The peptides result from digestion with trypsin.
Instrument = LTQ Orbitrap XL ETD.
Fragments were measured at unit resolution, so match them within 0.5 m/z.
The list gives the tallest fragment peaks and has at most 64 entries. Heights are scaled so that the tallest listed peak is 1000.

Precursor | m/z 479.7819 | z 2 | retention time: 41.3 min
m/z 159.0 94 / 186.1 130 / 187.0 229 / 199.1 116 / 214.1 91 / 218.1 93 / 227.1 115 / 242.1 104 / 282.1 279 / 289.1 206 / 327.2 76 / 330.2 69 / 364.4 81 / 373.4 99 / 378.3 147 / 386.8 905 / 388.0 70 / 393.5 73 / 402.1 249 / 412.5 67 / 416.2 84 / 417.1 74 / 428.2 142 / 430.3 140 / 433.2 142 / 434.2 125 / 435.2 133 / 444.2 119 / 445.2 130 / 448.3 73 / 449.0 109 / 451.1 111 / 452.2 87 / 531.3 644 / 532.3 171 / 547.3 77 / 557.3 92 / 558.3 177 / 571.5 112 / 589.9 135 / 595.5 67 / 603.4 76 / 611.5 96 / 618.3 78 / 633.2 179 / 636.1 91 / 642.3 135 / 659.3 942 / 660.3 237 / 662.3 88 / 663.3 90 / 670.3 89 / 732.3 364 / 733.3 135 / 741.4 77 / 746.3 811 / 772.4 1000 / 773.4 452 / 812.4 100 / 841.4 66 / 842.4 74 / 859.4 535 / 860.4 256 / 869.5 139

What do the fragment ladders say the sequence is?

The precursor m/z of 479.7819 at charge 2+ translates to a neutral mass of 957.549 Da.

y ions, from the C-terminus, starting at water plus a proton (19.018):
y2 218.1: +199.1 = maybe A + K/Q; order not shown
y3 289.1: +71.0 = A
y4 402.1: +113.0 = L/I
y5 531.3: +129.2 = E
y6 659.3: +128.0 = K/Q
y7 772.4: +113.1 = L/I
y8 859.4: +87.0 = S
Delta (MH+ - last y): 99.2 = V

b ladder, read from the N-terminal end, beginning with a proton (1.007):
b? 187.0: +186.0 = maybe W, or A + D, or E + G, or S + V; order not shown
b? 428.2: +241.2 = maybe K/Q + L/I; order not shown
b? 557.3: +129.1 = E
b? 670.3: +113.0 = L/I
b? 741.4: +71.1 = A
b? 812.4: +71.0 = A
Mass difference, last b ion to MH+ minus H2O: 128.1 = K/Q

Answer: the peptide is VSLQEIAAK, with calculated mass 957.549 Da. Note that the steps do not separate L from I or K from Q.

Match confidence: 0.99
Annotated peaks:
* 159.0 = a2
* 187.0 = b2
* 218.1 = y2
* 282.1 = b3-H2O
* 289.1 = y3
* 330.2 = y6²⁺
* 386.8 = y7²⁺
* 402.1 = y4
* 428.2 = b4
* 430.3 = y8²⁺
* 531.3 = y5
* 532.3 = y5+i
* 557.3 = b5
* 642.3 = y6-NH3 or a6
* 659.3 = y6
* 660.3 = y6+i
* 670.3 = b6
* 741.4 = b7
* 772.4 = y7
* 773.4 = y7+i
* 812.4 = b8
* 841.4 = y8-H2O
* 842.4 = y8-NH3
* 859.4 = y8
* 860.4 = y8+i